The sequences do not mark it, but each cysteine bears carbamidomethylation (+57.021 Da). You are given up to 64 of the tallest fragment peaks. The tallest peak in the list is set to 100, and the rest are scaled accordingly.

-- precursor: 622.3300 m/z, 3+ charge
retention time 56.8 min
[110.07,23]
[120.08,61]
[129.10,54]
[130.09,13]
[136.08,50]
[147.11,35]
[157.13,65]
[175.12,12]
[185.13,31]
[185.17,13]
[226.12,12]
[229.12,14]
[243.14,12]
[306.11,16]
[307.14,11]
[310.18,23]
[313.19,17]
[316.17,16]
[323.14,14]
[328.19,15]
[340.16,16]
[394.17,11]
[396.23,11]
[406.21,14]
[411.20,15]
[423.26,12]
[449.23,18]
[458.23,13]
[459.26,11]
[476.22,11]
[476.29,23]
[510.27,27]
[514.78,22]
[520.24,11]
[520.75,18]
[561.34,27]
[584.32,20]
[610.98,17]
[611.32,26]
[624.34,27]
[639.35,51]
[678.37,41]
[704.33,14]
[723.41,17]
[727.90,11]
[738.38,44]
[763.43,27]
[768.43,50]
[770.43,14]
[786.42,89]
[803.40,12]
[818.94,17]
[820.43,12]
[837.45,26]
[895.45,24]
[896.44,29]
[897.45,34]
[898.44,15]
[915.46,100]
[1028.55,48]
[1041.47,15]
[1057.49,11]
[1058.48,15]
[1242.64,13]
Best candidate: NPQAVLDVLEFYNSKK, 0.90
Modifications: none
Formula: C85H133N21O26
Monoisotopic mass: 1863.9731 Da
Matched intensity: 64%
Protein match: Serine/threonine-protein kinase PAK 1 (PAK1, Q13153)
Organism: Homo sapiens
Neutral mass: 1863.968 Da
Residues the ladder does not order: P2-Q3, N13-K15
Identified fragments:
Imm-F	120.08
y1-H2O	129.10
y1-NH3	130.09
Imm-Y	136.08
y1	147.11
int PQ	226.12
int LD	229.12
int LE	243.14
b3-NH3	323.14
b3	340.16
b4-NH3	394.17
int PQAV	396.23
b4	411.20
y7-H2O²⁺	449.23
y7²⁺	458.23
y4-NH3	459.26
y4	476.29
b5	510.27
y8²⁺	514.78
y15³⁺	584.32
int PQAVLD	624.34
y5	639.35
y11²⁺	678.37
y12²⁺	727.90
b7	738.38
y13²⁺	763.43
y6	786.42
y14-NH3²⁺	818.94
b8-NH3	820.43
b8	837.45
y7-H2O	897.45
y7-NH3	898.44
y7	915.46
y8	1028.55
y10	1242.64

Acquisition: Organism(s): Homo sapiens. The proteins had been digested by trypsin. Fragmentation type: HCD.